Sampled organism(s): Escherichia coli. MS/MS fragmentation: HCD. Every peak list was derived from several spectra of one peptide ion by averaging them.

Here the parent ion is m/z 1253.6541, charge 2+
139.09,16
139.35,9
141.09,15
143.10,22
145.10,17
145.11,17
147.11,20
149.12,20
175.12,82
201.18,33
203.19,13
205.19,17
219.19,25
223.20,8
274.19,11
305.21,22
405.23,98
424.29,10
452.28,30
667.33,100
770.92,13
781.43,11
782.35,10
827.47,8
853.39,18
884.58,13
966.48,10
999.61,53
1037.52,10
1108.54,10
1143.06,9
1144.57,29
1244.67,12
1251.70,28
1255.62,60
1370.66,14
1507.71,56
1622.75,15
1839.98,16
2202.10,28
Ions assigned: y_1 +R (175.12), y_2 +V (274.19), y_3 +M (405.23), y_5 +FD (667.33), y_6 +D (782.35), y_7 +A (853.39), y_8 +I (966.48), y_9 +A (1037.52), y_10 +A (1108.54), y_11 +F (1255.62), y_12 +D (1370.66), y_13 +H (1507.71), y_14 +D (1622.75), b_1 +[iTRAQ8plex]-F (452.28), b_2 +K[iTRAQ8plex] (884.58), b_3 +D (999.61), b_5 +HD (1251.70), b_8 2+ +FAA (770.92), b_9 2+ +I (827.47), b_11 +AD (1839.98), a_1 (424.29), p-H2O 2+ (1244.67), cleaved tag (305.21)
Sequences that fit:
#1 [iTRAQ8plex]-FK[iTRAQ8plex]DHDFAAIADFDMVR	0.99
Modifications: an iTRAQ 8-plex tag on the N-terminus and an iTRAQ 8-plex tag on K2
Monoisotopic mass: 2505.2936 Da
Intensity explained: 69%
Organism: Escherichia coli
Residues the ladder does not order: F12-D13